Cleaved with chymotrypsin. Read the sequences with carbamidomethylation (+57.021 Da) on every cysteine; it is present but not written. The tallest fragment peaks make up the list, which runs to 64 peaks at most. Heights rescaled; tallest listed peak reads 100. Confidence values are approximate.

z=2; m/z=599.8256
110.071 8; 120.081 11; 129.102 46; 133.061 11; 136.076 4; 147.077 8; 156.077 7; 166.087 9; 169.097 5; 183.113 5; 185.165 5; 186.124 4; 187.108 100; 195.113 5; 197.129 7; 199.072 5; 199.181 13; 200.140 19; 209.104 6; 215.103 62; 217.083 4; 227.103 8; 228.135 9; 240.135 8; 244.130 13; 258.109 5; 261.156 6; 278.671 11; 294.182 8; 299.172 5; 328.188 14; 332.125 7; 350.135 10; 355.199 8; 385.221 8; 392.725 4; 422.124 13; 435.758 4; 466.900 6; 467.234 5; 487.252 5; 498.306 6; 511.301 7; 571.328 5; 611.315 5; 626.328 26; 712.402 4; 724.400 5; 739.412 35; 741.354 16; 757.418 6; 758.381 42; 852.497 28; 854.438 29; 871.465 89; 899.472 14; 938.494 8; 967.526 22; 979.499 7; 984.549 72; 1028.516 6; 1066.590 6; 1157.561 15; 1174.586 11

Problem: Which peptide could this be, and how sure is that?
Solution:
#1 DVILDRPEKN (confidence 0.99)

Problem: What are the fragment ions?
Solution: y1 at 133.061 | y2 at 261.156 | y4 at 487.252 | y6 at 758.381 | y7 at 871.465 | y8 at 984.549 | b2 at 215.103 | b3 at 328.188 | b6 at 712.402 | b8 at 938.494 | b9 at 1066.590 | y2-NH3 at 244.130 | y5-NH3 at 626.328 | y6-NH3 at 741.354 | y7-NH3 at 854.438 | y8-NH3 at 967.526 | a2 at 187.108 | internal PE at 227.103 | internal PEK at 355.199 | internal LDR at 385.221 | internal ILDR at 498.306 | internal RPEK at 511.301

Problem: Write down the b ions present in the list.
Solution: b2, b3, b6, b8 and b9.

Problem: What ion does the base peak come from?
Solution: m/z 187.108, ion a2, the first 2 residues (DV), charge 1+, minus CO.

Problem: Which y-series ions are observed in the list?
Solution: y1, y2, y4, y6, y7 and y8.